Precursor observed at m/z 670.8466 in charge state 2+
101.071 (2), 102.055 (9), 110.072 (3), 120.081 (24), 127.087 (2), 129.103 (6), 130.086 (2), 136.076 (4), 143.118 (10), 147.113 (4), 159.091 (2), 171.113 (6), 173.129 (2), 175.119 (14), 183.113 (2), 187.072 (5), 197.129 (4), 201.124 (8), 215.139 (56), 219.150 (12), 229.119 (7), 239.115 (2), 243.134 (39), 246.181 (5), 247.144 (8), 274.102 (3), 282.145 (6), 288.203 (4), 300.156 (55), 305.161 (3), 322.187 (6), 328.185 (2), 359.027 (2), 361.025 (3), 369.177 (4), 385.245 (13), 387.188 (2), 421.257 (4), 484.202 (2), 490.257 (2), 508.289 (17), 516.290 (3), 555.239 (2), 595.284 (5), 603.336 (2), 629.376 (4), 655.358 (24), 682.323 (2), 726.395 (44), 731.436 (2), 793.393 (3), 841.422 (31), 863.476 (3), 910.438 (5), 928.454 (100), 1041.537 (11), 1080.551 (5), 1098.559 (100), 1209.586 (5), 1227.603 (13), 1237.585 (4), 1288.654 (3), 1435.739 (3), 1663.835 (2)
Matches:
- LEGLSDAFSVFR (confident)
Formula: C61H93N15O19
Error: +1.1 ppm
Explained intensity: 85%
Bond coverage: 11 of 11
Source protein: Succinate dehydrogenase iron-sulfur subunit (sdhB, A0A7H8UKA4)
Residues: 194-205
Taxon: Enterobacter cloacae
Peak annotations:
101.071 2 none
102.055 9 imm E
110.072 3 none
120.081 24 imm F
127.087 2 none
129.103 6 none
130.086 2 none
136.076 4 none
143.118 10 internal-GL-CO
147.113 4 none
159.091 2 none
171.113 6 internal-GL
173.129 2 internal-LS-CO
175.119 14 y1
183.113 2 internal-LS-H2O
187.072 5 internal-EG
197.129 4 none
201.124 8 internal-LS
215.139 56 a2
219.150 12 internal-VF-CO
229.119 7 none
239.115 2 none
243.134 39 b2
246.181 5 none
247.144 8 internal-VF
274.102 3 internal-SDA
282.145 6 b3-H2O
288.203 4 none
300.156 55 b3
305.161 3 y2-NH3
322.187 6 y2
328.185 2 none
359.027 2 none
361.025 3 none
369.177 4 none
385.245 13 none
387.188 2 internal-EGLS
421.257 4 y3
484.202 2 none
490.257 2 none
508.289 17 y4
516.290 3 none
555.239 2 none
595.284 5 none
603.336 2 none
629.376 4 none
655.358 24 y5
682.323 2 none
726.395 44 y6
731.436 2 none
793.393 3 none
841.422 31 y7
863.476 3 none
910.438 5 y8-H2O
928.454 100 y8
1041.537 11 y9
1080.551 5 y10-H2O
1098.559 100 y10
1209.586 5 y11-H2O
1227.603 13 y11
1237.585 4 none
1288.654 3 none
1435.739 3 none
1663.835 2 none

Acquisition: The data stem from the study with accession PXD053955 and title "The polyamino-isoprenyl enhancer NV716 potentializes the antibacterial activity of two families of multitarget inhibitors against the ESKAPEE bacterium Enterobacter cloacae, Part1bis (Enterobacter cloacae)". Material from Enterobacter cloacae was analysed. The sample: strain: ATCC 23355; material: cell lysate; extract: streptavidin enrichment of click-labelled proteins. The proteins underwent trypsin digestion. Source instrument: Q Exactive Plus. Charge deconvolution was applied to those fragments whose charge was readable.